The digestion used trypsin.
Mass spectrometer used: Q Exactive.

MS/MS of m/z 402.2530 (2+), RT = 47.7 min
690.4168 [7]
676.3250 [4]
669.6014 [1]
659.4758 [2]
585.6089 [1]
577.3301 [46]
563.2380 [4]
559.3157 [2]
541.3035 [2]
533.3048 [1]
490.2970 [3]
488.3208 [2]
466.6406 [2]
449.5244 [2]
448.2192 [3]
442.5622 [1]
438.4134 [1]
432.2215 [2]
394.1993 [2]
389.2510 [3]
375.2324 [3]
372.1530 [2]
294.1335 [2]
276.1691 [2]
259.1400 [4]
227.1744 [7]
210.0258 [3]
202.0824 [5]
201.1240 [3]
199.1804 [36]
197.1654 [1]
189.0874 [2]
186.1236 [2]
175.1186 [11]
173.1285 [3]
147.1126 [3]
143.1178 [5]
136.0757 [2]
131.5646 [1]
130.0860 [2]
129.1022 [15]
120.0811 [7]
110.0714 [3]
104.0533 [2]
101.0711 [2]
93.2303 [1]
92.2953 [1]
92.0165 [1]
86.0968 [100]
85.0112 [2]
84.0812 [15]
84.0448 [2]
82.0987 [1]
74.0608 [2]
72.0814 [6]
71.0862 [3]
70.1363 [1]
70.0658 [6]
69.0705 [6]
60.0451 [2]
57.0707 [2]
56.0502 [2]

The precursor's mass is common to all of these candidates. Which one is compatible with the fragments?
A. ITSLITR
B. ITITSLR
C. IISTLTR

C = IISTLTR.

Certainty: strong, 95%
Peaks accounted for: 175.1186 y1 | 276.1691 y2 | 389.2510 y3 | 490.2970 y4 | 577.3301 y5 | 690.4168 y6 | 227.1744 b2 | 259.1400 y2-NH3 | 559.3157 y5-H2O | 199.1804 a2 | 173.1285 IS-CO internal | 189.0874 ST internal | 201.1240 IS internal | 60.0451 imm S | 74.0608 imm T | 86.0968 imm L/I